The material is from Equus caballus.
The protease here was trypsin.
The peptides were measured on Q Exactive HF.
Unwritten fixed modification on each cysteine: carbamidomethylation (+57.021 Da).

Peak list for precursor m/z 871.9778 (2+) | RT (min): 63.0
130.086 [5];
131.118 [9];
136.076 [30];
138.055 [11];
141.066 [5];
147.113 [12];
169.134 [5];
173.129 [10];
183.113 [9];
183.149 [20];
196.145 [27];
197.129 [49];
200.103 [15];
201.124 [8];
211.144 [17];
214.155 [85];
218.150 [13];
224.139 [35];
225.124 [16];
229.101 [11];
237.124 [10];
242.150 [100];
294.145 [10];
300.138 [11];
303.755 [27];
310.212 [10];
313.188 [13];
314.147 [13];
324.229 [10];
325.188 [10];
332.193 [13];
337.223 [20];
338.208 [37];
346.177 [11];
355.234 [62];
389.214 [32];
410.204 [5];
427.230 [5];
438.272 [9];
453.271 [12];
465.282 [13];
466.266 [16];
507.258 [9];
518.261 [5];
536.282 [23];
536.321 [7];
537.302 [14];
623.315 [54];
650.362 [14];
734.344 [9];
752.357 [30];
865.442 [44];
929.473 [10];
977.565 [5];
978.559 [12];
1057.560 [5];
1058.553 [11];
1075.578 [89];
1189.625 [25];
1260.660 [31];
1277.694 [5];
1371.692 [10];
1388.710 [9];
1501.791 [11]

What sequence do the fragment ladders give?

The precursor's neutral mass is 1741.941 Da, given m/z 871.9778 and charge 2+.

Series: y; read from: C-terminus; start: water plus a proton (19.018):
y1 147.113: +128.095 = K
y2 218.150: +71.037 = A
y3 332.193: +114.043 = N
y4 389.214: +57.021 = G
y5 536.282: +147.068 = F
y6 623.315: +87.033 = S
y7 752.357: +129.042 = E
y8 865.442: +113.085 = L/I
y10 1075.578: +210.136 = a gap that could be L/I + P
y11 1189.625: +114.047 = N
y12 1260.660: +71.035 = A
y13 1388.710: +128.050 = Q
y14 1501.791: +113.081 = L/I
What is left from the last y ion to MH+: 241.16 = a gap that could be L/I + Q

b ions, from the N-terminus, starting at a proton (1.007):
b2 242.150: +241.143 = a gap that could be L/I + Q
b3 355.234: +113.084 = L/I

So far the sequence reads [gap 241.143]LQAN[gap 210.136]LESFGNAK, with masses in place of the unread parts. Each L may be isoleucine.

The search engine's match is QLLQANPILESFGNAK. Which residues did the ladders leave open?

QL accounts for the 241.143 gap (calc. 241.143).
PI accounts for the 210.136 gap (calc. 210.137).
The peptide's calculated mass is 1741.936 Da.

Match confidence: 99%
Assigned peaks: {"b2": 242.15, "y10": 1075.58, "a2": 214.16, "b3": 355.23, "y6": 623.32, "y8": 865.44, "b3-NH3": 338.21, "b2-H2O": 224.14, "y4": 389.21, "y12": 1260.66, "y7": 752.36, "y11": 1189.63, "y5": 536.28, "int PI-CO": 183.15, "b3-H2O": 337.22, "int PI": 211.14, "b2-NH3": 225.12, "b4-NH3": 466.27, "int QA": 200.10, "b6-H2O": 650.36, "b5-NH3": 537.30, "y2": 218.15, "int LQA": 313.19, "b4-H2O": 465.28, "y3": 332.19, "int QAN": 314.15, "int PILE": 453.27, "y1": 147.11, "y14": 1501.79, "y10-NH3": 1058.55, "int NPI": 325.19, "y13-NH3": 1371.69, "int PIL": 324.23, "y13": 1388.71, "y7-H2O": 734.34, "int NPIL": 438.27, "y2-NH3": 201.12, "b5-H2O": 536.32, "y1-NH3": 130.09, "int LQAN": 427.23, "y10-H2O": 1057.56}